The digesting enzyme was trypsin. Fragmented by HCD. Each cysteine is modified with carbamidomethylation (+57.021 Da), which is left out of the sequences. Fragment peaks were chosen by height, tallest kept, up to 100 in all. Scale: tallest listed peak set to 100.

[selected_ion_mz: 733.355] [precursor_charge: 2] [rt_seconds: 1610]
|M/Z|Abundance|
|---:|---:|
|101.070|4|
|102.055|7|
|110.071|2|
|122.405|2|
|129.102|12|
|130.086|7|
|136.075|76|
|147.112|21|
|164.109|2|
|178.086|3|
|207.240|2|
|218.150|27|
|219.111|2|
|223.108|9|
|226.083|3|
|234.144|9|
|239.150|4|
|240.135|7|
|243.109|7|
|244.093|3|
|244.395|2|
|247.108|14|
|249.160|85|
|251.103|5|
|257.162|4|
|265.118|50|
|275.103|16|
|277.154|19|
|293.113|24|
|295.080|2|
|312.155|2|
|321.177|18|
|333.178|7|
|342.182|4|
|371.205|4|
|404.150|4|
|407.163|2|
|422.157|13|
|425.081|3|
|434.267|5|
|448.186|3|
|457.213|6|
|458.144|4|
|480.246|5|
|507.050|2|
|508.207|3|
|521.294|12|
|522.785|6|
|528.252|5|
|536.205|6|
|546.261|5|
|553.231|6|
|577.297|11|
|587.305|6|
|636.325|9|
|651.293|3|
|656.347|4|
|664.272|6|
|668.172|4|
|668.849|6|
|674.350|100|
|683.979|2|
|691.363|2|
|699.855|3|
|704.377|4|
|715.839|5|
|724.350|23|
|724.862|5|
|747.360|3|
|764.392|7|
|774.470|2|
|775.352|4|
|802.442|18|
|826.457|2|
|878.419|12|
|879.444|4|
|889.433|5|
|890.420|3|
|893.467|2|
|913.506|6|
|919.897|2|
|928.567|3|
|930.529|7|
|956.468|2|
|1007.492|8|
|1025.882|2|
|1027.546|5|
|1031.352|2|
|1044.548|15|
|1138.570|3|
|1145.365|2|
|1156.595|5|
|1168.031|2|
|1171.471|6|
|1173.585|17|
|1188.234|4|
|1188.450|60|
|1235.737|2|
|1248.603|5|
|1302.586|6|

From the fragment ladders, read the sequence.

The uncharged mass of the precursor at m/z 733.355 (2+) is 1464.695 Da.

y series, C-terminal end first, starting from the mass of water plus a proton (19.018):
y1 147.112: +128.094 = K
y2 218.150: +71.038 = A
y3 333.178: +115.028 = D
y4 480.246: +147.068 = F
y5 577.297: +97.051 = P
y6 674.350: +97.053 = P
y7 802.442: +128.092 = K
y9 1044.548: +242.106 = a gap (could be N + Q, in either order)
y10 1173.585: +129.037 = E
From the last y ion to the whole peptide (MH+): 292.12 = a gap (could be E + Y, in either order)

b ladder, starting at 1.007 for a proton, read from the N-terminus:
b2 293.113: +292.106 = a gap (could be E + Y, in either order)
b3 422.157: +129.044 = E
b4 536.205: +114.048 = N

The complement of y 802.442 lies 128.06 from b 536.205: Q

These singly charged ions give only part of the sequence: <292.106>ENQKPPFDAK.

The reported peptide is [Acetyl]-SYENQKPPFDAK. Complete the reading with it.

292.106 = [Acetyl]-SY (calculated 292.106)
The whole peptide comes to 1464.689 Da, against 1464.695 measured.

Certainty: secure, 99%
What each peak is: y1 at 147.112, y2 at 218.150, y3 at 333.178, y4 at 480.246, y5 at 577.297, y6 at 674.350, y7 at 802.442, y9 at 1044.548, y9++ at 522.785, y10 at 1173.585, y10++ at 587.305, b2 at 293.113, b3 at 422.157, b4 at 536.205, y1-H2O at 129.102, y1-NH3 at 130.086, y6-H2O at 656.347, b2-H2O at 275.103, b3-H2O at 404.150, b11-NH3 at 1302.586, b11-H2O++ at 651.293, a1 at 102.055, a2 at 265.118, a4 at 508.207, precursor-H2O++ at 724.350, int EN-H2O at 226.083, int NQ at 243.109, int EN at 244.093, int QK at 257.162, int PPF at 342.182, int NQK at 371.205, imm(Q) at 101.070, imm(Y) at 136.075